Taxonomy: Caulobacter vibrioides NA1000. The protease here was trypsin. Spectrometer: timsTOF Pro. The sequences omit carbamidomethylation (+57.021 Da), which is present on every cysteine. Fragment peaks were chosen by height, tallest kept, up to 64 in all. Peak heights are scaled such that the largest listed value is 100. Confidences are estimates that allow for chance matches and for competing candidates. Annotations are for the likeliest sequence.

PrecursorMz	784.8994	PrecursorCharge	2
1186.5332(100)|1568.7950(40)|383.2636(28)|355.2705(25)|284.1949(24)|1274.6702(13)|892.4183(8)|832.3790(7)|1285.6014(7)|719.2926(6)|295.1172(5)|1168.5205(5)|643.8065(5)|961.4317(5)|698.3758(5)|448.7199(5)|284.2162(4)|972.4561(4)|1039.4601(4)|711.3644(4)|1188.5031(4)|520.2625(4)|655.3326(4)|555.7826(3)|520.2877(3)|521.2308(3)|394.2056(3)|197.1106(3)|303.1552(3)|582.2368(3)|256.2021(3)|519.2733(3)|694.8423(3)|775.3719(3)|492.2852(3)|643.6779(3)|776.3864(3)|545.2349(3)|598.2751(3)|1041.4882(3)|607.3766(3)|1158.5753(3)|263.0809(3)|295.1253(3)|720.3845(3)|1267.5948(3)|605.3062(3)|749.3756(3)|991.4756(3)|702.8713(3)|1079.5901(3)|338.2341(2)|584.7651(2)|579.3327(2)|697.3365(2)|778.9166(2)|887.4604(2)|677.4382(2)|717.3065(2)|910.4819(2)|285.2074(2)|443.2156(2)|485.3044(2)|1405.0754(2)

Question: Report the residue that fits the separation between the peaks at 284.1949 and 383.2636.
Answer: The distance between the peaks is 99.0687, which fits the residue mass of valine (V), 99.0684.

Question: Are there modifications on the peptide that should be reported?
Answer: None to report.

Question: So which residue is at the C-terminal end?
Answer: Glutamate, E.

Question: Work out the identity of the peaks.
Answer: 1186.5332 (y10), 1568.7950 (prec), 383.2636 (b4), 355.2705 (a4), 284.1949 (b3), 1274.6702 (b12), 832.3790 (y7), 1285.6014 (y11), 719.2926 (y6), 1168.5205 (y10-H2O), 961.4317 (y8), 711.3644 (b13^2+), 582.2368 (y5), 256.2021 (a3), 776.3864 (prec-NH3^2+), 545.2349 (y9^2+), 295.1253 (y2), 720.3845 (b7-NH3), 1267.5948 (y11-H2O), 584.7651 (y10-H2O^2+)

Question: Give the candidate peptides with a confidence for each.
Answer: IGLVPQELHTDAFE
Reliability: 99%